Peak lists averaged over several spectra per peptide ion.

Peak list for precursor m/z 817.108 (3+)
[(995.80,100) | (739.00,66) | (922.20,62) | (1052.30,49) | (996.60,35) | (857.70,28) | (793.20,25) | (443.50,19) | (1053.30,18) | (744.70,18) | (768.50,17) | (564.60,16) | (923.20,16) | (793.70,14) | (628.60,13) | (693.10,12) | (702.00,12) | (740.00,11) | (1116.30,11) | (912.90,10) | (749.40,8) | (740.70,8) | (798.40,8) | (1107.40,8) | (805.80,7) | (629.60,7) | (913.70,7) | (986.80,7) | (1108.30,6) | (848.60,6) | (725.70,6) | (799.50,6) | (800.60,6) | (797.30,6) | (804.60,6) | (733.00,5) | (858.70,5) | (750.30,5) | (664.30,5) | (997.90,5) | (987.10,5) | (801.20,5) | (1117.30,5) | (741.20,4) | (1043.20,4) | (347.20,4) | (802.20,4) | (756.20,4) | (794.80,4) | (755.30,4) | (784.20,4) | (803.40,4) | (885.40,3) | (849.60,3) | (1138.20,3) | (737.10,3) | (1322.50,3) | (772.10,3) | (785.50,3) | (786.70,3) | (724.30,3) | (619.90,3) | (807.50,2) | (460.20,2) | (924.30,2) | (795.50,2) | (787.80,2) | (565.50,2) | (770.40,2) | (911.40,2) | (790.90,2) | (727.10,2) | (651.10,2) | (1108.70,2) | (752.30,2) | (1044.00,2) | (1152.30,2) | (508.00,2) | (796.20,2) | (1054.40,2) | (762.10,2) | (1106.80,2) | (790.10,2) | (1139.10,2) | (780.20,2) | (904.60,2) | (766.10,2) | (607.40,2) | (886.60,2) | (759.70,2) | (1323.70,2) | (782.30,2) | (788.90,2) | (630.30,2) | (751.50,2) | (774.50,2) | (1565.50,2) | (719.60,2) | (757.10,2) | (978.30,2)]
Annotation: {"885.40": "y8", "443.50": "y8^2+", "564.60": "y10^2+ +IE", "693.10": "y12^2+ +KE", "749.40": "y13^2+ +L", "793.20": "y14^2+ +S", "857.70": "y15^2+ +E", "922.20": "y16^2+ +E", "995.80": "y17^2+ +F", "1052.30": "y18^2+ +L", "702.00": "y18^3+", "1116.30": "y19^2+ +Q", "744.70": "y19^3+", "768.50": "y20^3+ +A", "347.20": "b3 +FAQ", "460.20": "b4 +L", "911.40": "b15^2+", "1138.20": "b20^2+", "740.70": "y13-H2O^2+", "912.90": "y16-H2O^2+", "628.60": "y6 or y11^2+", "886.60": "y8 isotope"}
Matches:
* FAQLFEESLKEIETRPGSIVR (high, 99%)
PTMs: none
Formula: C110H177N29O34
Monoisotopic mass: 2448.3013 Da
Intensity explained: 51%
Source protein: Small ribosomal subunit protein bS1 (rpsA, P0AG67)
Location: 5-25
Protein's organism: Escherichia coli
Order not fixed by the main ion series: K10-E11, I12-E13, T14-R15, P16-V20

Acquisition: The sample derives from Escherichia coli. The experiment used CID for fragmentation. MS2 resolution: low (0.5 m/z tolerance).